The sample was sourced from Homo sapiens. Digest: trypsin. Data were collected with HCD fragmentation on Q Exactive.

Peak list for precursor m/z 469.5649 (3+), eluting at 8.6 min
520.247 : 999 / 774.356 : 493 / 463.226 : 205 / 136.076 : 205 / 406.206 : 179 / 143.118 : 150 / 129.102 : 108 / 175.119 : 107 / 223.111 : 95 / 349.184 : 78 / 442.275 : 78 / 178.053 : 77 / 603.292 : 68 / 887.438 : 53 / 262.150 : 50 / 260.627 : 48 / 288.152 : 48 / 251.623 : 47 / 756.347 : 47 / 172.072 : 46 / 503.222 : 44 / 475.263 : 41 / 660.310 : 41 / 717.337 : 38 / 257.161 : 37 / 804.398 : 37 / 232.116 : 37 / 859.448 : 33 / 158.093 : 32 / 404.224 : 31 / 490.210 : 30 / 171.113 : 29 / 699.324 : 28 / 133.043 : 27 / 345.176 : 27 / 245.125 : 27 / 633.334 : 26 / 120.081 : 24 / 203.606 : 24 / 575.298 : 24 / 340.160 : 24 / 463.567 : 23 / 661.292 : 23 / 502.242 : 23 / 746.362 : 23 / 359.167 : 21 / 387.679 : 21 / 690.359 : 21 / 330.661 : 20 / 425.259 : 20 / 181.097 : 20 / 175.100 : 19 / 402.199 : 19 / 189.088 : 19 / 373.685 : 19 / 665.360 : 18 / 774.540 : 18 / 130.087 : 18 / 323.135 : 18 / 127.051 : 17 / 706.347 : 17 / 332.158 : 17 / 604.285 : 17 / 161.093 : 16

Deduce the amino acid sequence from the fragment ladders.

The precursor, m/z 469.5649 with charge state 3+, has neutral mass 1405.673 Da.

In the y series, reading runs from the C-terminus and begins at water plus a proton (19.018):
y1 175.119: +156.101 = R
y2 262.150: +87.031 = S
y3 349.184: +87.034 = S
y4 406.206: +57.022 = G
y5 463.226: +57.020 = G
y6 520.247: +57.021 = G
y7 633.334: +113.087 = L/I
y8 690.359: +57.025 = G
y ion 804.398: +114.039 = tentatively N, or G + G
MH+ minus the last y ion: 602.28 = residues not identified by this step

Reading from the N-terminal end, the b series starts at a proton (1.007):
b ion 490.210: +489.203 = residues not identified by this step
b ion 603.292: +113.082 = L/I
b ion 660.310: +57.018 = G
b ion 717.337: +57.027 = G
b ion 774.356: +57.019 = G
b ion 887.438: +113.082 = L/I

These singly charged ions give only part of the sequence: [489.203 Da]LGGGLGGGSSR. Read L as L or I.

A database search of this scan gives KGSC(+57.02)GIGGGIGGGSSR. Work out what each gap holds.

KGSC(+57.02)G weighs 489.201, for the gap of 489.203.
The whole peptide comes to 1405.673 Da, against 1405.673 measured.

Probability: 0.99
Fragment assignments: 133.043 immonium C(cam) | 143.118 internal GI-CO | 158.093 y1-NH3 | 171.113 internal GI | 172.072 internal GGG | 175.119 y1 | 203.606 y4^2 | 223.111 y5-H2O^2 | 232.116 y5^2 | 245.125 y2-NH3 | 251.623 y6-H2O^2 | 260.627 y6^2 | 262.150 y2 | 330.661 b7^2 | 332.158 y3-NH3 | 349.184 y3 | 359.167 b8^2 | 387.679 b9^2 | 406.206 y4 | 463.226 y5 | 463.567 parent-H2O^3 | 490.210 b5 | 502.242 y6-H2O | 503.222 y6-NH3 | 520.247 y6 | 575.298 a6 | 603.292 b6 | 633.334 y7 | 660.310 b7 | 690.359 y8 | 699.324 b8-H2O | 717.337 b8 | 746.362 a9 | 756.347 b9-H2O | 774.356 b9 | 804.398 y10 | 859.448 a10 | 887.438 b10